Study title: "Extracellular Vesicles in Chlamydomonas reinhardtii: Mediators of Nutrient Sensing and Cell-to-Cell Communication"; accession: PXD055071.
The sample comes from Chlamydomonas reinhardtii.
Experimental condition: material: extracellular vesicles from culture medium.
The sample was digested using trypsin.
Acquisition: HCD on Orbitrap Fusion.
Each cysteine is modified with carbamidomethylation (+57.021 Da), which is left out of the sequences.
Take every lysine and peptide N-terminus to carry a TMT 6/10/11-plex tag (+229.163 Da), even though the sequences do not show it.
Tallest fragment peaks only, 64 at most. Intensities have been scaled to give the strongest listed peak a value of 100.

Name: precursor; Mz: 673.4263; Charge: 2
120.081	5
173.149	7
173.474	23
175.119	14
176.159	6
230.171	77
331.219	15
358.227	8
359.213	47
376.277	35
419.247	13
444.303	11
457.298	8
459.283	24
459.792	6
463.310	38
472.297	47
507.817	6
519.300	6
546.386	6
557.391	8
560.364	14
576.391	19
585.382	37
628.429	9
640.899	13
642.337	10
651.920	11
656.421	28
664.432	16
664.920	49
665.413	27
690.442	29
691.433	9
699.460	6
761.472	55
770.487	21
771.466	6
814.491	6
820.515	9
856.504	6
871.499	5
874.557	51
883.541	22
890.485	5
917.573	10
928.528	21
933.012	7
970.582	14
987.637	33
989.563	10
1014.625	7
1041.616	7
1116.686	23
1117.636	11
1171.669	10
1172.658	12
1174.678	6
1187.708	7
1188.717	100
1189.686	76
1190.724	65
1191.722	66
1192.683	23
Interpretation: EIIANLSK
Confidence in the match: 0.99
Mods: only the fixed ones
Error: -0.1 ppm
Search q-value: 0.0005
From protein: Uncharacterized protein (CHLRE_12g494100v5, A0A2K3D1T9)
Taxon: Chlamydomonas reinhardtii
Residues the ladder does not order: none
Peak identities: 230.171 intact tag, 761.472 y5+, 874.557 y6+, 664.920 p-NH3++, 359.213 b1+, 472.297 b2+, 463.310 y2+, 585.382 b3+, 376.277 y1+, 987.637 y7+, 690.442 y4+, 656.421 b4+, 883.541 b6+, 576.391 y3+, 664.432 p-H2O++, 331.219 a1+, 970.582 b7+, 444.303 a2+, 557.391 a3+